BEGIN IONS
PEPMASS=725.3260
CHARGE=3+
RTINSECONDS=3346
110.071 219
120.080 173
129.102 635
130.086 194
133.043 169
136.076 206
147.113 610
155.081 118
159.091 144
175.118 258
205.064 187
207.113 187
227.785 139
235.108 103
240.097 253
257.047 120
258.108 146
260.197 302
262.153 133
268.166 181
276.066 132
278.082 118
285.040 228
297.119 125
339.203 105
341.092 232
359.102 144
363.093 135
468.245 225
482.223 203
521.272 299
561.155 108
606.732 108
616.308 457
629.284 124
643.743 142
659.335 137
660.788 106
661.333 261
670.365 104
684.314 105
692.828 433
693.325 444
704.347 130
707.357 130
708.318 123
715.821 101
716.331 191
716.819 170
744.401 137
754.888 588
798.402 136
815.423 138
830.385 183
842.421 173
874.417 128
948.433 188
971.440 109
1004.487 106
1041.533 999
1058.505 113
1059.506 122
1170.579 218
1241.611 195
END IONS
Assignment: ESC(cam)DSSPGLAEPEAKPQESR (almost certain, 99%)
PTMs: carbamidomethylation on C3
Chemical formula: C87H140N26O37S
Calculated mass: 2172.9593 Da
Precursor mass error: -1.5 ppm
Intensity explained: 34%
From protein: Transforming acidic coiled-coil-containing protein 1 (Tacc1, Q6Y685)
Location: 77-96
Precursor neutral mass: 2172.956 Da
Fragment ions:
mz,ion
1041.533,y9
754.888,y14^2
616.308,y5
521.272,y9^2
175.118,y1
468.245,int(PGLAE)
1170.579,y10
1241.611,y11
268.166,int(PGL)
133.043,imm C(cam)
359.102,b3-18
815.423,y7
744.401,y6
798.402,y15^2
262.153,y2
561.155,b5-18
339.203,int(PGLA)

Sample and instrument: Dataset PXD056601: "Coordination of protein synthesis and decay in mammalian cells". Taxonomy: Mus musculus. The study asks how changes in global protein synthesis rates alter protein degradation and dilution rates in mammalian cells. It combines live-cell imaging and modelling with label-free proteomics of mouse fibroblasts (NIH/3T3) and mouse embryonic stem cells (CGR8) treated with cycloheximide or DMSO vehicle. Enzyme used for proteolysis: trypsin. Spectra were recorded on Orbitrap Exploris 480 using HCD fragmentation.